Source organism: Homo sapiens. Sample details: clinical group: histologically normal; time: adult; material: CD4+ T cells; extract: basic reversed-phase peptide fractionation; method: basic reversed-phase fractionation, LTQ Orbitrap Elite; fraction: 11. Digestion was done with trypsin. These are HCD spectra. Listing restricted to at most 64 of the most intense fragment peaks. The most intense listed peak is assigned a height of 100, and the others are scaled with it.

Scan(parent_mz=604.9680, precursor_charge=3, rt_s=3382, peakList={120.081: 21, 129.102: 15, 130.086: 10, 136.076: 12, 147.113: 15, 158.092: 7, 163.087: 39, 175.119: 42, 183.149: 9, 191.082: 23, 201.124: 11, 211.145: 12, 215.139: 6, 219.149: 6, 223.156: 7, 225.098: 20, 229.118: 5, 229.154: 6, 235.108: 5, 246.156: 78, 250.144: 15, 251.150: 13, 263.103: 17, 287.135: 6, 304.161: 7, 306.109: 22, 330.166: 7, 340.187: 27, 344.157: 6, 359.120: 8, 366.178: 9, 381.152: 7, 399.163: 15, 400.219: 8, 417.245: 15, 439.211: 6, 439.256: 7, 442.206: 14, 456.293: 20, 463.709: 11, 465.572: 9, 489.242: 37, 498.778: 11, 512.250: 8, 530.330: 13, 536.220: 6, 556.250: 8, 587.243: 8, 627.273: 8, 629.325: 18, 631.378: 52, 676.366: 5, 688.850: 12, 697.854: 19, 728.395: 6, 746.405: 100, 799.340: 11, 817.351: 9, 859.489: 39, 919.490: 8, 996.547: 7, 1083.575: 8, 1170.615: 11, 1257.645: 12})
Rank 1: (carb)-FDLHSSSHIDTLLER [99%]
Mods: carbamylation on the N-terminus
Molecular formula: C78H121N23O27
Theoretical neutral mass: 1811.8802 Da
Mass error: +1.1 ppm
Matched intensity: 62%
Bond coverage: 14 of 14
Matched peaks: 175.12 -> y1, 304.16 -> y2, 417.25 -> y3, 530.33 -> y4, 631.38 -> y5, 746.41 -> y6, 859.49 -> y7, 996.55 -> y8, 498.78 -> y8^2, 1083.58 -> y9, 1170.62 -> y10, 1257.65 -> y11, 629.33 -> y11^2, 697.85 -> y12^2, 465.57 -> y12^3, 191.08 -> b1, 306.11 -> b2, 556.25 -> b4, 817.35 -> b7, 158.09 -> y1-NH3, 287.14 -> y2-NH3, 400.22 -> y3-NH3, 728.40 -> y6-H2O, 688.85 -> y12-H2O^2, 799.34 -> b7-H2O, 163.09 -> a1, 201.12 -> int(DL-CO), 215.14 -> int(TL), 223.16 -> int(LH-CO), 225.10 -> int(HS), 229.12 -> int(DL), 251.15 -> int(LH), 330.17 -> int(IDT), 366.18 -> int(DLH), 399.16 -> int(HSSS), 120.08 -> immonium F